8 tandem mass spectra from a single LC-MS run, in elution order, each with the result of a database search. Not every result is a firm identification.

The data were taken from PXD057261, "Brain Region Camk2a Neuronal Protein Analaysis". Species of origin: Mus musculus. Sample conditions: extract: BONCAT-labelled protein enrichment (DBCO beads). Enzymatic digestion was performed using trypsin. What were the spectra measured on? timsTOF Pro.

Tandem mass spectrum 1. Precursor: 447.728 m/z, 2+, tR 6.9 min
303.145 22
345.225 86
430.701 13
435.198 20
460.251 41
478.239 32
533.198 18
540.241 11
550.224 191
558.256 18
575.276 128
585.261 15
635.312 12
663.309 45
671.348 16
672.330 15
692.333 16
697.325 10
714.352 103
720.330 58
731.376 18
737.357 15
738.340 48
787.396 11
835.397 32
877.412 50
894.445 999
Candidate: YRLDDGR [60%]; else YRDLDGR [30%]
Fragment annotation (top candidate):
  303.145 b2-17
  558.256 y5-17
  575.276 y5
  635.312 a5
  663.309 b5
  692.333 a6
  714.352 y6-17
  720.330 b6
  731.376 y6
  894.445 prec

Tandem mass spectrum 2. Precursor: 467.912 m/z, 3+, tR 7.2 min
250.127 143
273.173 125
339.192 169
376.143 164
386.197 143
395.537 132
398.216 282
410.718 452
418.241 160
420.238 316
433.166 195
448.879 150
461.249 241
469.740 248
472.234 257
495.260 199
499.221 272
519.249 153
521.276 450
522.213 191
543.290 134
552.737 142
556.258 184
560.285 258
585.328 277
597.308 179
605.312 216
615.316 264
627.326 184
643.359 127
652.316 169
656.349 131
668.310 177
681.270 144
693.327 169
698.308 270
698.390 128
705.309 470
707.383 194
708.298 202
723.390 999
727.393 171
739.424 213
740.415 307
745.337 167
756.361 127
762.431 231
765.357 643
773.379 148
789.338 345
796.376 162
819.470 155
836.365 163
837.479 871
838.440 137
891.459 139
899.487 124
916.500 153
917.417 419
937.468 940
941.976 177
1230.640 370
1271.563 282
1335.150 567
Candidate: unassigned

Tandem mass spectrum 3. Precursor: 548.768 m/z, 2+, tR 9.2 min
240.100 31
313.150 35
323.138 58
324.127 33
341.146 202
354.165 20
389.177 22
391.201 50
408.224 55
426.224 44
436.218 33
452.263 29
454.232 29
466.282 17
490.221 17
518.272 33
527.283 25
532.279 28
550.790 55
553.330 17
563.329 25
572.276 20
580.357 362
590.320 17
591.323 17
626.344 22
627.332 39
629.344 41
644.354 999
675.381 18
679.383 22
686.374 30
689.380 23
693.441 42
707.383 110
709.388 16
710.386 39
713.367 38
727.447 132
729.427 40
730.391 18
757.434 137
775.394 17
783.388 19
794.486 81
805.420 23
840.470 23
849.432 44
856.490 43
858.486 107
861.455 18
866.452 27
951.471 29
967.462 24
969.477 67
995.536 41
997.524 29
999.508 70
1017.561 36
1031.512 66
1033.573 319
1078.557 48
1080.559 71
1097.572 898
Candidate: not identified

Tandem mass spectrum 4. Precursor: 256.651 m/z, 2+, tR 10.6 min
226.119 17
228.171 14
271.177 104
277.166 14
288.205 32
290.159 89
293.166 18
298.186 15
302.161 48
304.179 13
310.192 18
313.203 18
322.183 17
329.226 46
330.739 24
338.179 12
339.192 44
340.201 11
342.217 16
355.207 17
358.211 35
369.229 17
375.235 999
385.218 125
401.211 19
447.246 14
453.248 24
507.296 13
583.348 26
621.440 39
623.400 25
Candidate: none found

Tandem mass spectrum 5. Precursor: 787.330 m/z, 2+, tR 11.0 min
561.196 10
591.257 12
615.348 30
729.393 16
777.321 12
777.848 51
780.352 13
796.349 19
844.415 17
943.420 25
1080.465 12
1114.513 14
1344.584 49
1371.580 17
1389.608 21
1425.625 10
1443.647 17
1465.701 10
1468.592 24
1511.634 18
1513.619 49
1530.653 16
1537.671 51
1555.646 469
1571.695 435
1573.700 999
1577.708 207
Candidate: no confident match

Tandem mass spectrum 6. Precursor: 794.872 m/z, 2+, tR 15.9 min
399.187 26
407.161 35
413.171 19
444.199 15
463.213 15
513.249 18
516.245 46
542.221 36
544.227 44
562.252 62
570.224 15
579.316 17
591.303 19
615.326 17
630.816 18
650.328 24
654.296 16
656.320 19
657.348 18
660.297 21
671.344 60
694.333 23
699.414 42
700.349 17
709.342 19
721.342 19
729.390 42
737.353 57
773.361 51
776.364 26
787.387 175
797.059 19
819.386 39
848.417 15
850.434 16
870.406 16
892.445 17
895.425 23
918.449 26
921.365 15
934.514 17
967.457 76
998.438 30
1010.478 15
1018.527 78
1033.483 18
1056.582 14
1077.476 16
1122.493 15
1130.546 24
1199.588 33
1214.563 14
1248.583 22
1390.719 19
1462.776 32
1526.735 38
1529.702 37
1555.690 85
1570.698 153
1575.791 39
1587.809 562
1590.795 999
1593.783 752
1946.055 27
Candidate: unknown

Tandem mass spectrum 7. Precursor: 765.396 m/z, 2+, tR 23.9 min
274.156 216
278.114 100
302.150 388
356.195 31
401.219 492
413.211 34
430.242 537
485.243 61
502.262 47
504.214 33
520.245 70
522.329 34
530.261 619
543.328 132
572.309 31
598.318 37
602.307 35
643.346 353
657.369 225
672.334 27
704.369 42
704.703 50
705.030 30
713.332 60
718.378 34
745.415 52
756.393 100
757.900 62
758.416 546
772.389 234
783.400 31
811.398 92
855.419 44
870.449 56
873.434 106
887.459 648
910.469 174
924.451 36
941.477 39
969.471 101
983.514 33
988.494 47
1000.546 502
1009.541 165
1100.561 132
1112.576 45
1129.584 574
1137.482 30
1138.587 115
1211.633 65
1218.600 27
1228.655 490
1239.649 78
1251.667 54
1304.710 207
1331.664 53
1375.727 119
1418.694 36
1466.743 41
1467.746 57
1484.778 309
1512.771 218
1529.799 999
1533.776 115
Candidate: not identified

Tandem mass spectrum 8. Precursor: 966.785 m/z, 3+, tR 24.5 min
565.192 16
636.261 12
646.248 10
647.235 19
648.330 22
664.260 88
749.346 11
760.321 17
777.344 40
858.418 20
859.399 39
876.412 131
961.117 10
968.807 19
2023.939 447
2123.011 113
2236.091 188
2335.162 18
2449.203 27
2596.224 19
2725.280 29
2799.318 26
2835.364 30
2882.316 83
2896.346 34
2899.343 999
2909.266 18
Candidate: no peptide assigned
Some peaks fit a peptide that may have been co-isolated: SSEM(+15.99)NVLVPQDDDYREFPIPEQFK/3 at m/z 967.12, with b5 565.192, b6 664.260, b7 777.344, b8 876.412, y16 2023.939, y17 2123.011, y18 2236.091, y19 2335.162, y20 2449.203, y21 2596.224, y22 2725.280